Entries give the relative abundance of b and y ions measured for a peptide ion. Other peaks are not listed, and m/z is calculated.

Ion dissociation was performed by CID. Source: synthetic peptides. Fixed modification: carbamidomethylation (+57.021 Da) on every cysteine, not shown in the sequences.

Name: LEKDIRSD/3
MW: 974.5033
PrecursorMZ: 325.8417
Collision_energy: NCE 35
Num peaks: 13
134.045 21 y1
221.077 31 y2
243.134 83 b2
245.635 52 y4++
300.174 10 b5++
367.196 312 y6++
377.178 83 y3
378.224 94 b6++
421.740 31 b7++
431.717 999 y7++
486.256 21 b4
490.262 52 y4
605.289 52 y5

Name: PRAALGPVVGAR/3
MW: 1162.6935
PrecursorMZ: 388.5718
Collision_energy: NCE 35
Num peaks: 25
175.119 40 y1
201.627 150 y4++
246.156 50 y2
254.161 30 b2
255.163 20 b5++
283.674 60 b6++
299.687 769 y6++
303.178 999 y3
325.198 20 b3
328.198 160 y7++
332.200 749 b7++
381.735 460 b8++
396.235 30 b4
402.246 889 y4
431.269 639 b9++
455.777 10 y10++
459.780 80 b10++
495.298 20 b11++
501.314 210 y5
509.319 180 b5
533.828 30 y11++
566.341 410 b6
598.367 50 y6
655.389 20 y7
762.462 180 b8

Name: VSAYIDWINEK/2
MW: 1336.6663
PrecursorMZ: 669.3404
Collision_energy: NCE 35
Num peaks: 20
258.145 70 b3
276.155 20 y2
390.198 340 y3
421.208 150 b4
503.282 170 y4
534.292 280 b5
540.772 30 y8++
576.290 240 y9++
619.806 90 y10++
649.319 140 b6
689.362 250 y5
804.389 999 y6
835.398 100 b7
917.473 769 y7
948.483 220 b8
1062.526 40 b9
1080.536 340 y8
1151.573 310 y9
1191.568 30 b10
1238.605 70 y10

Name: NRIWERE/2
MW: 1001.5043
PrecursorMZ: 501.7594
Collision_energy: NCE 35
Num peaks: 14
148.060 30 y1
271.151 230 b2
285.661 30 b4++
304.162 619 y2
350.182 20 b5++
366.687 80 y5++
384.235 180 b3
428.233 999 b6++
433.204 120 y3
444.738 60 y6++
570.315 230 b4
619.283 440 y4
699.357 779 b5
732.367 440 y5

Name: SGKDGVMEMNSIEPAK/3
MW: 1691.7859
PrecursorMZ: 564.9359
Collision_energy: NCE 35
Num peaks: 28
272.640 91 b6++
273.156 91 b3
315.203 863 y3
322.684 91 y6++
338.160 91 b7++
379.706 136 y7++
388.183 91 b4
402.681 454 b8++
444.245 590 y4
445.204 454 b5
468.202 726 b9++
509.747 136 y9++
525.223 454 b10++
544.273 545 b6
557.329 726 y5
575.268 45 y10++
625.281 318 b12++
644.361 545 y6
653.312 45 y12++
675.313 500 b7
689.802 954 b13++
758.404 999 y7
773.847 136 b15++
774.873 227 y14++
803.384 45 y15++
804.356 590 b8
889.445 182 y8
935.396 136 b9

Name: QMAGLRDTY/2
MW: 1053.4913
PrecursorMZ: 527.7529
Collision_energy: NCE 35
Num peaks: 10
182.081 307 y1
260.106 154 b2
283.129 77 y2
398.156 461 y3
437.216 307 b8++
501.249 154 b5
554.257 999 y4
667.341 154 y5
724.362 384 y6
795.400 461 y7

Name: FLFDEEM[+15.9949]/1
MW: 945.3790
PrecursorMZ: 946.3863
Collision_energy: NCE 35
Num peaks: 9
295.096 100 y2
408.228 60 b3
424.138 70 y3
523.255 180 b4
539.165 380 y4
652.298 500 b5
686.234 999 y5
781.340 819 b6
799.318 579 y6

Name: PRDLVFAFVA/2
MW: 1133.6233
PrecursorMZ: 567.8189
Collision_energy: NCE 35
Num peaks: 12
189.123 40 y2
336.192 20 y3
400.227 70 b7++
407.229 10 y4
473.761 909 b8++
482.272 20 b4
523.295 999 b9++
554.297 40 y5
581.341 90 b5
728.409 80 b6
799.446 210 b7
946.515 500 b8

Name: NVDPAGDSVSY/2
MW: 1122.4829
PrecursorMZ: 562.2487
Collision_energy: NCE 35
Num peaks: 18
182.081 387 y1
214.119 64 b2
269.113 354 y2
329.146 129 b3
368.182 32 y3
426.198 32 b4
455.214 419 y4
497.235 129 b5
554.257 660 b6
570.241 48 y5
627.262 113 y6
669.284 612 b7
698.299 81 y7
756.316 64 b8
795.352 306 y8
855.384 548 b9
910.379 48 y9
942.416 999 b10

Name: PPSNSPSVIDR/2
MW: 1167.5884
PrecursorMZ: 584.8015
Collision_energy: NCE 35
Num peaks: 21
175.119 80 y1
195.113 20 b2
282.145 30 b3
290.146 30 y2
343.695 20 y6++
387.211 20 y7++
396.188 40 b4
403.230 70 y3
483.220 100 b5
502.298 20 y4
536.275 999 y10++
589.330 20 y5
667.305 10 b7
686.383 509 y6
766.373 50 b8
773.415 190 y7
879.457 70 b9
887.458 190 y8
974.490 280 y9
994.484 440 b10
1071.543 230 y10

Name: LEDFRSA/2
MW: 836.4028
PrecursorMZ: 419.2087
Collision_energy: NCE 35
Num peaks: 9
177.087 10 y2
243.134 460 b2
333.188 30 y3
358.161 70 b3
374.685 30 b6++
480.257 100 y4
595.283 999 y5
661.330 20 b5
724.326 90 y6

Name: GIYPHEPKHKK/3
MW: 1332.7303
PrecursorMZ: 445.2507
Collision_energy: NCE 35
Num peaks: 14
147.113 20 y1
171.113 100 b2
319.211 120 y5++
334.176 50 b3
383.732 20 y6++
412.267 20 y3
431.229 40 b4
452.262 150 y7++
500.788 699 y8++
568.288 10 b5
582.320 999 y9++
594.320 190 b10++
637.414 20 y5
697.330 50 b6